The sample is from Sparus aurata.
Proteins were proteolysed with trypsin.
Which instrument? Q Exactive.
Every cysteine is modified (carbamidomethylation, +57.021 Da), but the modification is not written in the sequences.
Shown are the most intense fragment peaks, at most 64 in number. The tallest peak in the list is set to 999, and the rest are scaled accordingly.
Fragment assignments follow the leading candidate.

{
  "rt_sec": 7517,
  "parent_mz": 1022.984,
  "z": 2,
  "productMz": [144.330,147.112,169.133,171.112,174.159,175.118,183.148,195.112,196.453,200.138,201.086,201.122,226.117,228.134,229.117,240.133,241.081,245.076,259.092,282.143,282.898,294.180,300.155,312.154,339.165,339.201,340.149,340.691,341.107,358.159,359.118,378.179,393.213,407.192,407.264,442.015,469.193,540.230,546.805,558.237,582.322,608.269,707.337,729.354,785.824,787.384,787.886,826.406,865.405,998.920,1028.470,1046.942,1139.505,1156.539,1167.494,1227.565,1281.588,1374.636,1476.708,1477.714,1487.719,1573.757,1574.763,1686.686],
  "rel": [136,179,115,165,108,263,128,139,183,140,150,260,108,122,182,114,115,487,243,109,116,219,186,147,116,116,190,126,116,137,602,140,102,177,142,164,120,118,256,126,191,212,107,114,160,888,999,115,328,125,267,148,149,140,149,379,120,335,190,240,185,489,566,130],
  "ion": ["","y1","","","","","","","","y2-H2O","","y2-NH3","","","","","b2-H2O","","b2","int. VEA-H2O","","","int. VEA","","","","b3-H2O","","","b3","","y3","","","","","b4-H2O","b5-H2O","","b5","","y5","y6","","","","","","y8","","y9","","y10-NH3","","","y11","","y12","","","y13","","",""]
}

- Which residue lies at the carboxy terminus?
  It is lysine (K).

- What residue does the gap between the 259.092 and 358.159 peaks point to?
  Difference 99.067, in line with valine (V) (residue mass 99.068).

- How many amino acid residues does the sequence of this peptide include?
  It contains 18 residues.

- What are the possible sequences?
  1. EEVEALFAQYGTVTECAK | confident

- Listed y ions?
  y1, y3, y5, y6, y8, y9, y11, y12 and y13.

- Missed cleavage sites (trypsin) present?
  No missed cleavages.

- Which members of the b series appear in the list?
  b2, b3 and b5.

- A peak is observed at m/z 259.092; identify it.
  That peak, m/z 259.092, is b2: the first 2 residues (EE), charge 1+.